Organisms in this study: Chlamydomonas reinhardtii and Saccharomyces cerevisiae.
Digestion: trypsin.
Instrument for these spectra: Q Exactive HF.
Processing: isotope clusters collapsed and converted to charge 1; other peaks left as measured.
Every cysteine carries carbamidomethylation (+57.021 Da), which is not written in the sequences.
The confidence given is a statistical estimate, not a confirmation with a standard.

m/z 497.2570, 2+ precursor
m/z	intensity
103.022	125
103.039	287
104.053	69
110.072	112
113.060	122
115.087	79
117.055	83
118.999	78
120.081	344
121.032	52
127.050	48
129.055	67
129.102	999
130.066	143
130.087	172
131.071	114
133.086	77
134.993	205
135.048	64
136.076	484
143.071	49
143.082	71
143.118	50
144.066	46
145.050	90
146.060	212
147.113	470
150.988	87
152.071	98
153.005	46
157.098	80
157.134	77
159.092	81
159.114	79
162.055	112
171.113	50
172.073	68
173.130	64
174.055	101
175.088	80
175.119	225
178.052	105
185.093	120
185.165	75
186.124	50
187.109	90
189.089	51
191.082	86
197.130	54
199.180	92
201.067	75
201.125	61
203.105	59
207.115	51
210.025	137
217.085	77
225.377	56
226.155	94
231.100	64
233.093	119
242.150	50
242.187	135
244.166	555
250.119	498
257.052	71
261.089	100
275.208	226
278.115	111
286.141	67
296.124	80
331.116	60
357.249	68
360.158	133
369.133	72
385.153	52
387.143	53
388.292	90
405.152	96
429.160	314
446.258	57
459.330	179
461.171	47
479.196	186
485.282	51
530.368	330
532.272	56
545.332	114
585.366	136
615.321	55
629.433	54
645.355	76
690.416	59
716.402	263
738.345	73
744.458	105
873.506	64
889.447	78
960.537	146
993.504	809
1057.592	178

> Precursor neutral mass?
The expression (m/z − 1.00728) × 2 evaluates to 992.499 Da.

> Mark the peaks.
y_1 = 147.11, y_2 = 244.17, y_3 = 357.25, y_5 = 585.37, y_6 = 716.40, b_2 = 278.12, y_1-18 = 129.10, y_1-17 = 130.09, y_2-18 = 226.16, b_2-17 = 261.09, a_2 = 250.12, precursor = 993.50, internal MEV = 360.16, imm M = 104.05, imm Y = 136.08

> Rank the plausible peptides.
NYMEVLPK
Conf.: near certain
Other candidates: nothing close

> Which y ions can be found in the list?
y1, y2, y3, y5 and y6.